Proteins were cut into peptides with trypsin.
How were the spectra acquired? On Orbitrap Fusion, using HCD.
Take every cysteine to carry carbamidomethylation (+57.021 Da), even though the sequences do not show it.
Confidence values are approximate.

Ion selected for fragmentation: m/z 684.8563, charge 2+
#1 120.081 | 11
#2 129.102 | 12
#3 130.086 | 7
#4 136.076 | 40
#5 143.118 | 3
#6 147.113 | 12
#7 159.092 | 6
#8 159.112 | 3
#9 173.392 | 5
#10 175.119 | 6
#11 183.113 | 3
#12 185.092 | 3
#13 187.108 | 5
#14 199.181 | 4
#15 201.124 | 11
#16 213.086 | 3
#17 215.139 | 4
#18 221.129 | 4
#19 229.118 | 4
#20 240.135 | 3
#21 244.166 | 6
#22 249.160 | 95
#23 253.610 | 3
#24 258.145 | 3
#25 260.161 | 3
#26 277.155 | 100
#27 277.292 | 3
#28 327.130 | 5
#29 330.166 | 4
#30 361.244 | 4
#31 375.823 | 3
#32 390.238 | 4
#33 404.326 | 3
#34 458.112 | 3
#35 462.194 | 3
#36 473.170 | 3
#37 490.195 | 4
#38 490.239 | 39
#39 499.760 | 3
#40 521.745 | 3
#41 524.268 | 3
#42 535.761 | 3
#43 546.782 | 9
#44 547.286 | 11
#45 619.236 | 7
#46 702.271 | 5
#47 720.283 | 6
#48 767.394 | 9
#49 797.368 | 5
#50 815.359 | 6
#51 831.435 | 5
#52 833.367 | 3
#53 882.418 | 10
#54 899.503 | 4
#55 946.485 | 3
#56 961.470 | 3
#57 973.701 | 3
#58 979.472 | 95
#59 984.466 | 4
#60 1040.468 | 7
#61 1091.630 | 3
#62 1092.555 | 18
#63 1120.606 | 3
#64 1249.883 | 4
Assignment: YLLPDNYETIK, 98%
Mods: none; Precursor mass error: +0.6 ppm; Bonds covered: 6 of 10; Precursor neutral mass: 1367.698 Da; Stretches of unproven order: Y1-L2, N6-E8, T9-I10
Peaks accounted for: 147.11 [y1], 361.24 [y3], 767.39 [y6], 882.42 [y7], 979.47 [y8], 490.24 [y8++], 1092.56 [y9], 546.78 [y9++], 277.16 [b2], 390.24 [b3], 129.10 [y1-H2O], 130.09 [y1-NH3], 961.47 [y8-H2O], 249.16 [a2], 185.09 [int PD-CO], 213.09 [int PD], 215.14 [int TI], 327.13 [int PDN], 490.20 [int PDNY], 619.24 [int PDNYE], 720.28 [int PDNYET], 136.08 [imm. Y], 547.29 [y9++ 13C]